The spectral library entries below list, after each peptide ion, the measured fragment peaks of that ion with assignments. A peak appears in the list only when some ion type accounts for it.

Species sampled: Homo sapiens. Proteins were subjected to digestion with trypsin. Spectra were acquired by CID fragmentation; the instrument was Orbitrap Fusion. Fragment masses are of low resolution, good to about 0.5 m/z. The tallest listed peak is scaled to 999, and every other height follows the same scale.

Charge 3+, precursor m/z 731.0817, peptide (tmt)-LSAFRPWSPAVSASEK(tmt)
376.2 = 417 = y1 or y5^2
402.8 = 257 = b5^2
430.3 = 213 = b2
501.3 = 157 = b3
592.4 = 380 = y3
648.4 = 195 = b4
663.5 = 289 = y4
672.3 = 362 = b10^2
721.4 = 999 = b11^2
750.6 = 472 = y5
751.5 = 129 = y5+i
764.9 = 229 = b12^2
800.8 = 249 = b13^2
837.2 = 214 = y13-H2O^2
846.2 = 296 = y13^2
908.9 = 507 = b15^2
925.4 = 620 = y15^2
1017.8 = 515 = y8
1387.9 = 163 = y11
1388.9 = 170 = y11+i
Estimated confidence: confident, 99%